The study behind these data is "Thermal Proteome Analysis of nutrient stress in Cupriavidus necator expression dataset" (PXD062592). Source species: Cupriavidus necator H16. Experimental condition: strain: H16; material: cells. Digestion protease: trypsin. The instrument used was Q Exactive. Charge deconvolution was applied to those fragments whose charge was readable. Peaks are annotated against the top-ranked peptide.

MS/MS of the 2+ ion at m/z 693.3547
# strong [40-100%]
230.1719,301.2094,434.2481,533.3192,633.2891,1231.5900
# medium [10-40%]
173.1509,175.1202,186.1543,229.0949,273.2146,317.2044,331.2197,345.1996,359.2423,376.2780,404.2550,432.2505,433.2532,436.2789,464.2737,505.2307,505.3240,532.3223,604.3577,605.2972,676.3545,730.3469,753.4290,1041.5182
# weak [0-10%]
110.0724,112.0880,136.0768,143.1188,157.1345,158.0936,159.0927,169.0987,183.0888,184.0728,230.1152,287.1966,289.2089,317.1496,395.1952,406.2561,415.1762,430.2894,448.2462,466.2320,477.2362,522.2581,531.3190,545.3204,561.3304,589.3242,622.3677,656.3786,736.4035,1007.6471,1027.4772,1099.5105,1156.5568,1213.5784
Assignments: 175.1202 y1 +R, 359.2423 y3 +AL, 656.3786 y6 +PAE, 753.4290 y7 +P, 1041.5182 y9 +C[+57.0215]Q, 345.1996 b1 +[+229.1629]-D, 505.2307 b2 +C[+57.0215], 633.2891 b3 +Q, 730.3469 b4 +P, 1027.4772 b7 +PAE, 158.0936 y1-NH3, 736.4035 y7-NH3, 317.2044 a1, 477.2362 a2, 605.2972 a3, 395.1952 internal-PPAE, 466.2320 internal-PPAEA, 112.0880 R-NH3 immonium, 230.1719 whole tag
Potential peptides:
  [+229.1629]-DC[+57.0215]QPPAEALR	confident
Formula: C55[13C]4H97N16[15N]O19S; Theoretical neutral mass: 1384.6972 Da; Backbone bonds with an ion: 6 of 9; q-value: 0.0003; Order not fixed by the main ion series: P5-E7, A8-L9